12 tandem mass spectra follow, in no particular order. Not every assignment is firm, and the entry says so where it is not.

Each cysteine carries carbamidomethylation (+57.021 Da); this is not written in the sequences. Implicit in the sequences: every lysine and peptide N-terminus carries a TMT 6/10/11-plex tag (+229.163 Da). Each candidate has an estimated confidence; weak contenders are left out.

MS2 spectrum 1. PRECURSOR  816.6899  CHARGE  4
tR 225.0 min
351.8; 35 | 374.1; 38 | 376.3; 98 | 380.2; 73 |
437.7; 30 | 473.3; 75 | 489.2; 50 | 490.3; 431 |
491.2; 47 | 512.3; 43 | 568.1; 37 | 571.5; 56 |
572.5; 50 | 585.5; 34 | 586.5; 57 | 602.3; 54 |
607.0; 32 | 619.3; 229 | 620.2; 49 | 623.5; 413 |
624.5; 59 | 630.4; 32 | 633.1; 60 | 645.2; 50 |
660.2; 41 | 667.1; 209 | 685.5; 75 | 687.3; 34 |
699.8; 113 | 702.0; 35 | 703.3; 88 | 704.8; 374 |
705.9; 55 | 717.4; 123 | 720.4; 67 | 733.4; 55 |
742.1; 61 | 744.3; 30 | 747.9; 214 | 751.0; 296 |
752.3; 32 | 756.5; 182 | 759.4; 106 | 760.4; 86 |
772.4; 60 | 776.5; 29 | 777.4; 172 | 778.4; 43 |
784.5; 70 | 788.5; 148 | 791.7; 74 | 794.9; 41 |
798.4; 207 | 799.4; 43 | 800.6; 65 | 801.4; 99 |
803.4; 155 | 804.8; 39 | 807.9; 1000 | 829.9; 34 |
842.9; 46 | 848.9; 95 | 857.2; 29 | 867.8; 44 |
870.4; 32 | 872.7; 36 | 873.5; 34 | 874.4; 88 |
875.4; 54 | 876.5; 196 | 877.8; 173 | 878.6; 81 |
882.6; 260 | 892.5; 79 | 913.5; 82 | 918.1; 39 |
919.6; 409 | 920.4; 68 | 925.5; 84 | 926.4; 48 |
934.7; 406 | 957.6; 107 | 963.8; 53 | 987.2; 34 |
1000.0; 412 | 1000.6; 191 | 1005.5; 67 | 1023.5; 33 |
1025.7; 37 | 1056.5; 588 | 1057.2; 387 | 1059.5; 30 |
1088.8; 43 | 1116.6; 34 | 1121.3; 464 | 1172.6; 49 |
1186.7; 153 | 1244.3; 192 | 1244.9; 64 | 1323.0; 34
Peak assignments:
- 376.3: y1
- 490.3: y2
- 619.3: y3
- 720.4: y4
- 777.4: y5
- 892.5: y6
- 784.5: b5
- 699.8: b8++
- 877.8: b11++
- 934.7: b12++
- 1000.0: b13++
- 1056.5: b14++
- 1121.3: b15++
- 1186.7: b16++
- 1244.3: b17++
- 703.3: y4-NH3
- 759.4: y5-H2O
- 874.4: y6-H2O
- 1005.5: y7-H2O
- 756.5: b9++ or a5
- 491.2: y2 13C
- 620.2: y3 13C
- 778.4: y5 13C
Putative peptide: LNVVEQEKIDQLMIEMDGTENK, 99%

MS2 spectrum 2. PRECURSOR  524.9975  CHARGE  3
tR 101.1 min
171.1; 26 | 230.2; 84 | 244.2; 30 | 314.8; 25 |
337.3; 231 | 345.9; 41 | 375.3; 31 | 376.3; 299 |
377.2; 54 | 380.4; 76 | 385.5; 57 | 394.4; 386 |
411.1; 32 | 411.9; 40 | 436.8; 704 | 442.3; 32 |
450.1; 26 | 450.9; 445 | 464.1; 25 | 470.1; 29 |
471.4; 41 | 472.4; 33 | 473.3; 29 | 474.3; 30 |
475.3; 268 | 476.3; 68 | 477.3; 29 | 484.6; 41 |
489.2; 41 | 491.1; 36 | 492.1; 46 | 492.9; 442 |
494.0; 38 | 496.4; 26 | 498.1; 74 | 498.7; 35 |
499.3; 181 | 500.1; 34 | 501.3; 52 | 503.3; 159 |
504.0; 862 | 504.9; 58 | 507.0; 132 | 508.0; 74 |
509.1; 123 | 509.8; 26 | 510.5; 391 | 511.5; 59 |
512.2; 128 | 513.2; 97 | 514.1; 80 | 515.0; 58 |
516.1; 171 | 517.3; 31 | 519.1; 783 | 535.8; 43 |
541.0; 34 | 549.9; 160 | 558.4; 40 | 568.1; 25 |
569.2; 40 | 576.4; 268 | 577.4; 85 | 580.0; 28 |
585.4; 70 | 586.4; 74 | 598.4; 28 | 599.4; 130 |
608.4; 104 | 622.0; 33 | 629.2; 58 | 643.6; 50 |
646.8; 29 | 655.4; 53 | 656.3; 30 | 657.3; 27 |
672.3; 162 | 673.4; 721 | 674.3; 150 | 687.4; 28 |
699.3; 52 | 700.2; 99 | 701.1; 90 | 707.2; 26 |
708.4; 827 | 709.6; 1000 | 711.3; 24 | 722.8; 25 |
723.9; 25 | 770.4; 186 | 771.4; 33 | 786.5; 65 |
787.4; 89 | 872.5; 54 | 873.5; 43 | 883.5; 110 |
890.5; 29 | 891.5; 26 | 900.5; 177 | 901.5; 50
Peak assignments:
- 376.3: y1
- 475.3: y2
- 576.4: y3
- 786.5: y5
- 586.4: b3
- 787.4: b5
- 394.4: b5++
- 499.3: b7++
- 549.9: b8++
- 599.4: b9++
- 770.4: b5-NH3
- 337.3: b4++ or y4++
- 450.9: y6++ or b6++
- 673.4: y4 or b4
- 883.5: y6-NH3 or b6-NH3
- 900.5: y6 or b6
- 519.1: precursor-H2O+++
- 377.2: y1 13C
- 476.3: y2 13C
- 577.4: y3 13C
- 771.4: b5-NH3 13C
Putative peptide: TRVSNLPTVK, 99%

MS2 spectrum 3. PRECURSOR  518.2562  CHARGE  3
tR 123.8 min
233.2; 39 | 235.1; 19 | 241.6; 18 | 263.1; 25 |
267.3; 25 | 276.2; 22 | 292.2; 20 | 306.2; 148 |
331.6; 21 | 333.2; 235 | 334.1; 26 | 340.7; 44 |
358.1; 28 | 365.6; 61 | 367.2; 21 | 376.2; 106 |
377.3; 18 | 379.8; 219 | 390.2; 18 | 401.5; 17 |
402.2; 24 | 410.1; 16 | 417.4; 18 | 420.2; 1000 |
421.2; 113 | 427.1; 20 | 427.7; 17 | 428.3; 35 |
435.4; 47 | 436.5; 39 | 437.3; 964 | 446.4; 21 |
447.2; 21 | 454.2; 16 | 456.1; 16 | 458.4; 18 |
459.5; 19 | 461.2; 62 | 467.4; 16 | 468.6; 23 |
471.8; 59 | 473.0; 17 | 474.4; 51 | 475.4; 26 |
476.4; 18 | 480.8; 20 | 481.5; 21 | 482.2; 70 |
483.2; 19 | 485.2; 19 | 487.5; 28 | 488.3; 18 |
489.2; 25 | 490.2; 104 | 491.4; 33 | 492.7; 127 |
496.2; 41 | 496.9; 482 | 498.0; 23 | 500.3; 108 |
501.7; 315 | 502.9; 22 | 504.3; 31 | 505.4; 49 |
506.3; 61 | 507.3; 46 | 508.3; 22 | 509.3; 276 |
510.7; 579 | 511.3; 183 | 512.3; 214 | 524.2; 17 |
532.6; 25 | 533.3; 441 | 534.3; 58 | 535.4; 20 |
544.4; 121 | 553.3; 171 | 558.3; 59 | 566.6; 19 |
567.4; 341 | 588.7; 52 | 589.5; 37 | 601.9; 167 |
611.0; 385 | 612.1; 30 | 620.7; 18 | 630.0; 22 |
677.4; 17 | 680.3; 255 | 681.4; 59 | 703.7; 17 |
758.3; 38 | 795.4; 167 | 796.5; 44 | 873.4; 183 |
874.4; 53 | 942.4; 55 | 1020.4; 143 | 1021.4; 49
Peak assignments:
- 276.2: y2
- 333.2: y3
- 420.2: y4
- 533.3: y5
- 267.3: y5++
- 680.3: y6
- 340.7: y6++
- 795.4: y7
- 942.4: y8
- 471.8: y8++
- 367.2: b1
- 482.2: b2
- 306.2: b3++
- 758.3: b4
- 379.8: b4++
- 873.4: b5
- 437.3: b5++
- 1020.4: b6
- 510.7: b6++
- 567.4: b7++
- 611.0: b8++
- 402.2: y4-H2O
- 501.7: b6-H2O++
- 601.9: b8-H2O++
- 512.3: precursor-H2O+++
- 421.2: y4 13C
- 483.2: b2 13C
- 534.3: y5 13C
- 681.4: y6 13C
- 796.5: y7 13C
- 874.4: b5 13C
- 1021.4: b6 13C
Putative peptide: HDEFDFISGTR, 99%

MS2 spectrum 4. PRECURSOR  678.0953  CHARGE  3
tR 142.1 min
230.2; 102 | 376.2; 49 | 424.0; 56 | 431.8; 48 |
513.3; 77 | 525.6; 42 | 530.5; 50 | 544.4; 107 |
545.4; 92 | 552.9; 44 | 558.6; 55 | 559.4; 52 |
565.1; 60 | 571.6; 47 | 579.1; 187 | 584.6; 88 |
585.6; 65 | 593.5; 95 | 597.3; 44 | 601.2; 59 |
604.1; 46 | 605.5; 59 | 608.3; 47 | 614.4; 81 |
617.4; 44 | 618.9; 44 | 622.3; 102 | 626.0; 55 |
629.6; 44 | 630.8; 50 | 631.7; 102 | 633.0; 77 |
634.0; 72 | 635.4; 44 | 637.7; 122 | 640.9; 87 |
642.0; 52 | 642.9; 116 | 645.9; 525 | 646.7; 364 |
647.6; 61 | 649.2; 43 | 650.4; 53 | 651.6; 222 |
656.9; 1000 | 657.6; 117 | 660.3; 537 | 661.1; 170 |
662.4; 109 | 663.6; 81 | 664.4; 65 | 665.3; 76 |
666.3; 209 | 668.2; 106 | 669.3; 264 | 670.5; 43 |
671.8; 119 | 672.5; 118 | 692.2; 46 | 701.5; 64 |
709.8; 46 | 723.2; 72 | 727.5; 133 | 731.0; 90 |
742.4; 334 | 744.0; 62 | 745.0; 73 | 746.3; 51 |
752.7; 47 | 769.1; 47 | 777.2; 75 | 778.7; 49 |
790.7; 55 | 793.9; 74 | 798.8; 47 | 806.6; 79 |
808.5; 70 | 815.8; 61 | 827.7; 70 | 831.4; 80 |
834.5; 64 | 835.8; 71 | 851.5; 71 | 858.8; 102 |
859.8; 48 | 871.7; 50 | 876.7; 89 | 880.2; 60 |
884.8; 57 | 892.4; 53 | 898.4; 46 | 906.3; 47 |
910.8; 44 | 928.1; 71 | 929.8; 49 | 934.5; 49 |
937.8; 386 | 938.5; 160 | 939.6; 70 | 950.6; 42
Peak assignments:
- 376.2: y1
- 544.4: y3
- 742.4: y5
- 579.1: y7++
- 727.5: y10++
- 858.8: y12++
- 876.7: b6
- 645.9: b8++
Putative peptide: SYVLALGKPTPAK, 99%

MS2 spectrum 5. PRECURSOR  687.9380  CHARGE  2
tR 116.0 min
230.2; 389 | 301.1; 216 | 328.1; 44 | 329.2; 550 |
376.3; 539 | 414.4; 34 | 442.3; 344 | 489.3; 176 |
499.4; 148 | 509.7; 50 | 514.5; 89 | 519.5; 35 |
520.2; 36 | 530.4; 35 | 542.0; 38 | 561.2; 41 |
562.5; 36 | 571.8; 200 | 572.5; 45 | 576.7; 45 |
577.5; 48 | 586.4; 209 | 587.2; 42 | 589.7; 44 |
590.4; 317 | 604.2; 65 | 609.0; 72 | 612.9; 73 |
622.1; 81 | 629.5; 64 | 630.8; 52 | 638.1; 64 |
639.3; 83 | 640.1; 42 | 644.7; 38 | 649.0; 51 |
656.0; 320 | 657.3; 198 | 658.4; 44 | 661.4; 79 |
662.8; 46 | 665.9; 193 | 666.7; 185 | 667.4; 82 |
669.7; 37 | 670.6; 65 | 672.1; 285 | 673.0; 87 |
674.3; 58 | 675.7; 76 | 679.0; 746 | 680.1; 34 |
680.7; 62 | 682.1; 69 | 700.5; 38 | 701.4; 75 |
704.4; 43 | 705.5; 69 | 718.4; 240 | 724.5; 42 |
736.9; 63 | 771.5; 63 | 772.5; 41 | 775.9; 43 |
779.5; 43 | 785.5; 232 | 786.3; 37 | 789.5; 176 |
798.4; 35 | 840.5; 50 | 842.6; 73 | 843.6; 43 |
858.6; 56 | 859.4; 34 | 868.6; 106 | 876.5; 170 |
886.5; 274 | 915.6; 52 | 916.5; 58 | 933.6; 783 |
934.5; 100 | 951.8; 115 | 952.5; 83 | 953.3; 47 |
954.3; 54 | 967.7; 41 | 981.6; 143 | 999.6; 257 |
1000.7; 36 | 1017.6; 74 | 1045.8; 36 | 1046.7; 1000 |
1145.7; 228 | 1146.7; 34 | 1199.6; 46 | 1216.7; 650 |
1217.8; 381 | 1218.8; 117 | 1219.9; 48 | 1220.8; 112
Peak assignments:
- 376.3: y1
- 489.3: y2
- 590.4: y3
- 718.4: y4
- 789.5: y5
- 876.5: y6
- 933.6: y7
- 1046.7: y8
- 329.2: b1
- 442.3: b2
- 499.4: b3
- 586.4: b4
- 657.3: b5
- 785.5: b6
- 886.5: b7
- 999.6: b8
- 572.5: y3-H2O
- 700.5: y4-H2O
- 701.4: y4-NH3
- 771.5: y5-H2O
- 916.5: y7-NH3
- 868.6: b7-H2O
- 981.6: b8-H2O
- 301.1: a1
- 414.4: a2
- 679.0: precursor-H2O++
- 587.2: b4 13C
- 658.4: b5 13C
- 786.3: b6 13C
- 934.5: y7 13C
- 1000.7: b8 13C
Putative peptide: VIGSAQTIK, 99%

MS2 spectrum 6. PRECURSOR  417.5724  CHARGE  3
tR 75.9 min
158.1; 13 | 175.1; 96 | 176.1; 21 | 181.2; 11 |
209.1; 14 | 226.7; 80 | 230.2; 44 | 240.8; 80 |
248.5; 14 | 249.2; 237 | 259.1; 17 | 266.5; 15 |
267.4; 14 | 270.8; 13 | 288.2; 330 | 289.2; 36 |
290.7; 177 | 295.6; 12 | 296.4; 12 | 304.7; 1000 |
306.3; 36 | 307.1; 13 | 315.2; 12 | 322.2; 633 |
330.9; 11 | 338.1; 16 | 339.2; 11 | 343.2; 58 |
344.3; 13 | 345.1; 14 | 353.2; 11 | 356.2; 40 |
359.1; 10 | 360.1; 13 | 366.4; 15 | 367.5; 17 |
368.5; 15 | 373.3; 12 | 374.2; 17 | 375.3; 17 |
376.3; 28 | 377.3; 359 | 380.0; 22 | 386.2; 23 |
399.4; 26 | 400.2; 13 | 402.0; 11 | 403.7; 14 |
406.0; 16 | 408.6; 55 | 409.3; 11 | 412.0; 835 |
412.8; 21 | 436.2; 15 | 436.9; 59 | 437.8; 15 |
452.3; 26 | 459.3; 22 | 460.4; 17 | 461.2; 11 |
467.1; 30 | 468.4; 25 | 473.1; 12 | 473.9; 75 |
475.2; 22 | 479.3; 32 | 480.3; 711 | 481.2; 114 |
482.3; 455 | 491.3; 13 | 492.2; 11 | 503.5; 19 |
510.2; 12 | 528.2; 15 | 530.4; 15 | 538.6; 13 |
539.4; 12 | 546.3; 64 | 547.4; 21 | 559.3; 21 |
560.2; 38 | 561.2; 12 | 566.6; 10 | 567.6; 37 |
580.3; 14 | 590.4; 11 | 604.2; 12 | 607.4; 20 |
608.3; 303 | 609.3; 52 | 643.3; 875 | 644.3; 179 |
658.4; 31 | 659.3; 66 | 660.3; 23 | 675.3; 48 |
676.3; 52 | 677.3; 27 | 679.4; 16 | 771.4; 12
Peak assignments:
- 175.1: y1
- 288.2: y2
- 546.3: y4
- 643.3: y5
- 322.2: y5++
- 386.2: y6++
- 343.2: b1
- 480.3: b2
- 608.3: b3
- 304.7: b3++
- 482.3: b6++
- 377.3: y6-H2O++
- 452.3: a2
- 481.2: b2 13C
- 547.4: y4 13C
- 609.3: b3 13C
- 644.3: y5 13C
Putative peptide: LHQPEEIR, 99%

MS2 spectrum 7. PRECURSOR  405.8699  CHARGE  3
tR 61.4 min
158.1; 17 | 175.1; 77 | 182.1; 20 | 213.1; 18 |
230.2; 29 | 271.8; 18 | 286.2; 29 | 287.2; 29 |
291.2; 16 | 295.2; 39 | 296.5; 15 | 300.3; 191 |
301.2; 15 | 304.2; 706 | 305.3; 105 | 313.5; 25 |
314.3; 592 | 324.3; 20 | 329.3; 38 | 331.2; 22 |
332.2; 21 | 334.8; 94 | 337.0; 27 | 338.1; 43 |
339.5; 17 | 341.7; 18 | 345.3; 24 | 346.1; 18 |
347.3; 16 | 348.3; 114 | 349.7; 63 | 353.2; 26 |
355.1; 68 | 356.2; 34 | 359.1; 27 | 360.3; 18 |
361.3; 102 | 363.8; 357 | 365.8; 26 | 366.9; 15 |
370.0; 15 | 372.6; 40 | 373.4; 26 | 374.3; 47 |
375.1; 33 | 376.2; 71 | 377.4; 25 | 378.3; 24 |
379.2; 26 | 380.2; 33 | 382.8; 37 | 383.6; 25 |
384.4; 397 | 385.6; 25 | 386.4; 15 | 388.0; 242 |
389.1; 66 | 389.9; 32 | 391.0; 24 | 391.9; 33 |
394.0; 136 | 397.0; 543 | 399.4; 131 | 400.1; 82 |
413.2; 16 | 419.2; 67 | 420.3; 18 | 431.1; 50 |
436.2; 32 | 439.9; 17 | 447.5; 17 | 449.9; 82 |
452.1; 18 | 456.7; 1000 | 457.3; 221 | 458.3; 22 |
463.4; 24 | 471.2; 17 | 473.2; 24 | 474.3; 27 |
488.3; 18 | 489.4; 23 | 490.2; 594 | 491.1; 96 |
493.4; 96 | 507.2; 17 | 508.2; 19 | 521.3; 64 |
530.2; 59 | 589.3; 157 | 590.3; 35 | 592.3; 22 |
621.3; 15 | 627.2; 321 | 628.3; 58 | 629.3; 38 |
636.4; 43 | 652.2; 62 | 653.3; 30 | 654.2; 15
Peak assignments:
- 175.1: y1
- 304.2: y2
- 419.2: y3
- 589.3: y5
- 361.3: b1
- 627.2: b3
- 314.3: b3++
- 399.4: b5++
- 456.7: b6++
- 363.8: y6++ or b4++
- 490.2: y4 or b2
- 400.1: precursor-H2O+++
- 420.3: y3 13C
- 590.3: y5 13C
- 628.3: b3 13C
Putative peptide: MEHVADER, 99%

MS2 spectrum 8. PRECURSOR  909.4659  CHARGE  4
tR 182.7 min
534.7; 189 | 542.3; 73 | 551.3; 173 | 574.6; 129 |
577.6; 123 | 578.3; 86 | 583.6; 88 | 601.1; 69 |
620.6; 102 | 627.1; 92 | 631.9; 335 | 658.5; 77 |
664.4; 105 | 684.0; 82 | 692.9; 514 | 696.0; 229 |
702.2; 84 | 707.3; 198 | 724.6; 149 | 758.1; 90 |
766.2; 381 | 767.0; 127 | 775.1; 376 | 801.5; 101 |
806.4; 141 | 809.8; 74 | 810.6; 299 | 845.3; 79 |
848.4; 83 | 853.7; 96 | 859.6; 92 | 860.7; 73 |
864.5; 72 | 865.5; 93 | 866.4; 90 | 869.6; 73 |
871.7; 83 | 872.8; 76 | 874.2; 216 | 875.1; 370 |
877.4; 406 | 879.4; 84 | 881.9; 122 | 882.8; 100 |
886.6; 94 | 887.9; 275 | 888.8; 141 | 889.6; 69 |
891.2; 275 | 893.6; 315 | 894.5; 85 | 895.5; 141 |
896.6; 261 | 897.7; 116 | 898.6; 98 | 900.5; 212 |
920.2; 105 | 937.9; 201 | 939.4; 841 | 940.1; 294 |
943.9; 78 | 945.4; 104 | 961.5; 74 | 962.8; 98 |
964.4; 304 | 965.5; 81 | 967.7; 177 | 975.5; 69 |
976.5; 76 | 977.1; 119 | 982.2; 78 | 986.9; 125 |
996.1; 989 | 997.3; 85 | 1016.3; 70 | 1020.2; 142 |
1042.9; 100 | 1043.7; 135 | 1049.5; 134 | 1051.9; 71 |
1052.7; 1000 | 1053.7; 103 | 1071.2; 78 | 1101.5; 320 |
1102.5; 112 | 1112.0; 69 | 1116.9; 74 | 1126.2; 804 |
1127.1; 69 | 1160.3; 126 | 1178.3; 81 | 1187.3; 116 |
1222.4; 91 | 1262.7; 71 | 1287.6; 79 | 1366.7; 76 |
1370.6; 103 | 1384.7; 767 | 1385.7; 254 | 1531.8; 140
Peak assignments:
- 707.3: y6
- 806.4: y7
- 877.4: y8
- 964.4: y9
- 1101.5: y10
- 551.3: y10++
- 1287.6: y12
- 1384.7: y13
- 692.9: y13++
- 879.4: y16++
- 1187.3: y22++
- 961.5: b5
- 1262.7: b8
- 631.9: b8++
- 696.0: b9++
- 775.1: b11++
- 810.6: b12++
- 875.1: b13++
- 939.4: b14++
- 996.1: b15++
- 1052.7: b16++
- 1126.2: b17++
- 1366.7: y13-H2O
- 1531.8: y14 or b11-NH3
- 965.5: y9 13C
- 1102.5: y10 13C
- 1385.7: y13 13C
Putative peptide: KGGFLGEDQGTAEELLFPSVHSAVETACAR, 99%

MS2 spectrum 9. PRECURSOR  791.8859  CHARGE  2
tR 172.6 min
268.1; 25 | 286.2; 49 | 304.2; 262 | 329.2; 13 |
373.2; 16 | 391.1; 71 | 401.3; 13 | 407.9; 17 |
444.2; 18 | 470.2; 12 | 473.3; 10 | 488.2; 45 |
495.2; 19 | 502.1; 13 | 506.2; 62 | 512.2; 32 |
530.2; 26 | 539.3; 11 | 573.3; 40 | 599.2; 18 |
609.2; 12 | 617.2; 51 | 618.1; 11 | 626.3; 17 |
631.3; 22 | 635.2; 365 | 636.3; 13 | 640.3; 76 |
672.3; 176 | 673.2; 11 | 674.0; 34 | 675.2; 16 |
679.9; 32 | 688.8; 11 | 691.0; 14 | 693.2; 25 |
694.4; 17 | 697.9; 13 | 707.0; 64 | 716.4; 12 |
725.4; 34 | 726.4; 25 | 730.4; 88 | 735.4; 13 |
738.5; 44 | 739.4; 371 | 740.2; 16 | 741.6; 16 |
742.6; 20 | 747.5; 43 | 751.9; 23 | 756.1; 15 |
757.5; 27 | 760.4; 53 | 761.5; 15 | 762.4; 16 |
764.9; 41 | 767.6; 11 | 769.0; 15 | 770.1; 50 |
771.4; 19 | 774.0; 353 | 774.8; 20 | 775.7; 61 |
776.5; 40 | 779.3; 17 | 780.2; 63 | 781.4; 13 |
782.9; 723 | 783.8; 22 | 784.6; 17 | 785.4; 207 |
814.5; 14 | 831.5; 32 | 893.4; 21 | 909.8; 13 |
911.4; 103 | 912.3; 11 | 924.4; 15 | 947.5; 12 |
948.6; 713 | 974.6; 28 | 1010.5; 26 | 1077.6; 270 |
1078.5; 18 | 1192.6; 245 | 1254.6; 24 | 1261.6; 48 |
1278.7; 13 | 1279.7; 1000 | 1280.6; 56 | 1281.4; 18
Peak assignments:
- 304.2: y3
- 391.1: y4
- 506.2: y5
- 635.2: y6
- 911.4: y8
- 1010.5: y9
- 1254.6: y11
- 573.3: b3
- 672.3: b4
- 785.4: b5
- 948.6: b6
- 1077.6: b7
- 1192.6: b8
- 1279.7: b9
- 286.2: y3-H2O
- 488.2: y5-H2O
- 617.2: y6-H2O
- 780.2: y7-H2O
- 893.4: y8-H2O
- 1261.6: b9-H2O
- 757.5: a5
- 782.9: precursor-H2O++
- 618.1: y6-H2O 13C
- 636.3: y6 13C
- 673.2: b4 13C
- 781.4: y7-H2O 13C
- 912.3: y8 13C
- 1078.5: b7 13C
- 1280.6: b9 13C
Putative peptide: VDEVLYEDSPTS, 99%

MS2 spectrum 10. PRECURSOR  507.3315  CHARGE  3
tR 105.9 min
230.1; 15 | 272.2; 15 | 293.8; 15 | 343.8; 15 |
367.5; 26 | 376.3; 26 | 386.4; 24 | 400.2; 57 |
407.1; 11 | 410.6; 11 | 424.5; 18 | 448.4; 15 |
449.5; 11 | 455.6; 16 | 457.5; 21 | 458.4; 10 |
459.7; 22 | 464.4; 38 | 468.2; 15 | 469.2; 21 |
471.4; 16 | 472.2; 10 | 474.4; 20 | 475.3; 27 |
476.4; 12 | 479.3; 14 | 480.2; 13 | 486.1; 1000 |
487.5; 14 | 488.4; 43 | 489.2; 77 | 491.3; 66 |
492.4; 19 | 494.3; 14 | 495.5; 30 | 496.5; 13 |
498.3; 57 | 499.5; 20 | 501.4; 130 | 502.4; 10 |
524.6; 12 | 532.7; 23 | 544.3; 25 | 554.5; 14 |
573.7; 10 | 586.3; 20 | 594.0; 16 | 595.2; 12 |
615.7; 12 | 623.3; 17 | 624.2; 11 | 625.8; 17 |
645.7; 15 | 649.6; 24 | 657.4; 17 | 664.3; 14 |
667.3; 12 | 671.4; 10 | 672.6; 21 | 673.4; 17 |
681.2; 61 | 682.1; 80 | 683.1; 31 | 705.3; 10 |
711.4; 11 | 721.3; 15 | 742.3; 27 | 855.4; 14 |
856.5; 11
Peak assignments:
- 400.2: y5++
- 464.4: y7++
- 532.7: y8++
- 501.4: precursor-H2O+++
Putative peptide: IIHGAGKLPR, 75% or NLSEKLK at M+1, 5% or another sequence or form, 20%
More than one sequence is compatible with the scan.

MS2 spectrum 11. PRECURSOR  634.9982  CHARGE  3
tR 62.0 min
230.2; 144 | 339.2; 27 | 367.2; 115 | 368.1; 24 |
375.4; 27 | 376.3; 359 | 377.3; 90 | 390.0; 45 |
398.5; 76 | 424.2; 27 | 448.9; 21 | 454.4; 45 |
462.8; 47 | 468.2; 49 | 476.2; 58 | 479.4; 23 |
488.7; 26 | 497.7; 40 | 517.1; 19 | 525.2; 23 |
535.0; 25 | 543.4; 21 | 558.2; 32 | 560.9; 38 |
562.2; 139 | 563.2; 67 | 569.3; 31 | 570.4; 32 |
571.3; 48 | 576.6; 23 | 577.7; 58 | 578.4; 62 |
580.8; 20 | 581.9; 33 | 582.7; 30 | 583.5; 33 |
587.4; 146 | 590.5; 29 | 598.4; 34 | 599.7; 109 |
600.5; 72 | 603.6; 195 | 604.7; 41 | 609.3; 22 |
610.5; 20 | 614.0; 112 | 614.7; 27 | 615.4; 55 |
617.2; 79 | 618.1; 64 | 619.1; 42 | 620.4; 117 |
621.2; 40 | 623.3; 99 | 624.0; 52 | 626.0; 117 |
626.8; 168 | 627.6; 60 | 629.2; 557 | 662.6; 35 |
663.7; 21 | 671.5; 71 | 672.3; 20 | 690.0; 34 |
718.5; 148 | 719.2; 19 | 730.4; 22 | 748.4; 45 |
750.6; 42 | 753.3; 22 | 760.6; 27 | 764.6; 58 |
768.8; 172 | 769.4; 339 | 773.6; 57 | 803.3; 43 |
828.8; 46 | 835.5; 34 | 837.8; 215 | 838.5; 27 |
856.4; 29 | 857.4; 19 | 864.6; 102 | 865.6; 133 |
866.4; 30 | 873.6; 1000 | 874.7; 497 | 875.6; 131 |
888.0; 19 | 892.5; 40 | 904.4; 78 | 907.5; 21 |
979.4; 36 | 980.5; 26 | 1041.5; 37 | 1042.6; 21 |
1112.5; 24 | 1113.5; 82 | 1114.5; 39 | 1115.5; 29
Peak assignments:
- 376.3: y1
- 562.2: y2
- 748.4: y4
- 835.5: y5
- 892.5: y6
- 979.4: y7
- 718.5: y12++
- 768.8: y13++
- 367.2: b1
- 468.2: b2
- 525.2: b3
- 626.8: b11-H2O++
- 339.2: a1
- 629.2: precursor-H2O+++
- 368.1: b1 13C
- 377.3: y1 13C
- 563.2: y2 13C
- 980.5: y7 13C
Putative peptide: HTGGGRESGSDAWK, 99%

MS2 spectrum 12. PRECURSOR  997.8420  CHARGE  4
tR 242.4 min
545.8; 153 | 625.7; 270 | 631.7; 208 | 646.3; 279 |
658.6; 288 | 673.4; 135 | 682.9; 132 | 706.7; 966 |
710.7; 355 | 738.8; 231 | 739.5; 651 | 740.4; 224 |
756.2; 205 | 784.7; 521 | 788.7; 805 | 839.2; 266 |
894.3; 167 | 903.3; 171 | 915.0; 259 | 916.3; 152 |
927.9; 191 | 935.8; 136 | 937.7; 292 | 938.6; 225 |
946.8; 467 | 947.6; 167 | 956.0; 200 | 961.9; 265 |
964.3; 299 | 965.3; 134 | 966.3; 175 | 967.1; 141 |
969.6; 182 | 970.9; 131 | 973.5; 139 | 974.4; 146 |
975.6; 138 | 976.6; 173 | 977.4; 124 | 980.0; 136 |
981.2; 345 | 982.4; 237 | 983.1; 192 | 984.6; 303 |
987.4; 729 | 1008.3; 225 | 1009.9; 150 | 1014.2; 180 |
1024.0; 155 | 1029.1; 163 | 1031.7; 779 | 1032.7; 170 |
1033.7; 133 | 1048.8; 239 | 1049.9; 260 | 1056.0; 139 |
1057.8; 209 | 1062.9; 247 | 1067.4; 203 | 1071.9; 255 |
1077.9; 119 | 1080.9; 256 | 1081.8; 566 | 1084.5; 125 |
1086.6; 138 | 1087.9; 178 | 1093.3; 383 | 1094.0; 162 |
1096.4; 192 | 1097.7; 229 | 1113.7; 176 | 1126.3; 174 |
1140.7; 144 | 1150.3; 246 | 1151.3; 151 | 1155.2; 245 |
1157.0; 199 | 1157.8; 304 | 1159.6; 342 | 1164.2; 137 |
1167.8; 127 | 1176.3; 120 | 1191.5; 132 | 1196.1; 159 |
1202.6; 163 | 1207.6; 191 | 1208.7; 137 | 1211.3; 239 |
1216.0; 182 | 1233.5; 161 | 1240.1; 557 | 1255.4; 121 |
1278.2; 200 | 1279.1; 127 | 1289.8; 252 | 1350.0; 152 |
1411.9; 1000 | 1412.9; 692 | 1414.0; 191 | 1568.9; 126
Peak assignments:
- 739.5: y7
- 1167.8: y9
- 1411.9: y11
- 706.7: y11++
- 784.7: y13++
- 964.3: y16++
- 1157.0: y20++
- 1350.0: y24++
- 710.7: b9++
- 788.7: b11++
- 839.2: b12++
- 903.3: b13++
- 946.8: b14++
- 1031.7: b16++
- 1211.3: b19++
- 1240.1: b20++
- 1159.6: b7-H2O
- 740.4: y7 13C
- 1412.9: y11 13C
Putative peptide: VLGKYASLEGVTQSVAVFLGVPFAKPPLGSLR, 99%

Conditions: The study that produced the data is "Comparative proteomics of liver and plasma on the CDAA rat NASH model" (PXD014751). Sampled organism(s): Rattus norvegicus. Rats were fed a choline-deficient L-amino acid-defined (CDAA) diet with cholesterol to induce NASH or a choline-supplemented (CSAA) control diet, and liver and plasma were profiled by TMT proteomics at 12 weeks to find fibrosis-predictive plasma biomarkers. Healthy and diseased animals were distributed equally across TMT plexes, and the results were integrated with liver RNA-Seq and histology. Sample details: strain: Han Wistar (RjHan:WI); time: 12 weeks on diet; diet: CDAA and CSAA animals mixed in one TMT plex. Cleaved with trypsin. Which instrument and fragmentation? Orbitrap Fusion Lumos and CID. Fragment tolerance: 0.5 m/z.